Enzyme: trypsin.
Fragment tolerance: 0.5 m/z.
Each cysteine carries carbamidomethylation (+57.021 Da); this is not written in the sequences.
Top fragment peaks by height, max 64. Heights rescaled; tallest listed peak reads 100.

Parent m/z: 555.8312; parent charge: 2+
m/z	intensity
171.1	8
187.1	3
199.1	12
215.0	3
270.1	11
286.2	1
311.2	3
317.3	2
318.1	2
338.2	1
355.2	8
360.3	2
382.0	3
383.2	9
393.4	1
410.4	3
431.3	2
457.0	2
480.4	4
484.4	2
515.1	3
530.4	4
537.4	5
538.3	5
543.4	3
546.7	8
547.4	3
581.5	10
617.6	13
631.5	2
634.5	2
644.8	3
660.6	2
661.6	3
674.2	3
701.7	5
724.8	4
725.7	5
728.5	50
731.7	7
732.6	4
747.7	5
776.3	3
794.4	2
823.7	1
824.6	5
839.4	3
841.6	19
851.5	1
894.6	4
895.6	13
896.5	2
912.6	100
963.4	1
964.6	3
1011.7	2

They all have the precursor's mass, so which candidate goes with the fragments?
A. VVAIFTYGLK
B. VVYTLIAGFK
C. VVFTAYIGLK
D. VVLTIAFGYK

A; VVAIFTYGLK. The matched b and y ions number 16 for A, 5 for B, 9 for C and 5 for D.

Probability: 99%
Fragment ions:
| m/z | ion |
|---|---|
| 199.1 | b2 |
| 270.1 | b3 |
| 317.3 | y3 |
| 355.2 | a4 |
| 383.2 | b4 |
| 480.4 | y4 |
| 530.4 | b5 |
| 581.5 | y5 |
| 631.5 | b6 |
| 728.5 | y6 |
| 776.3 | b7-18 |
| 794.4 | b7 |
| 824.6 | y7-17 |
| 841.6 | y7 |
| 851.5 | b8 |
| 894.6 | y8-18 |
| 895.6 | y8-17 |
| 896.5 | y8-17+i |
| 912.6 | y8 |
| 964.6 | b9 |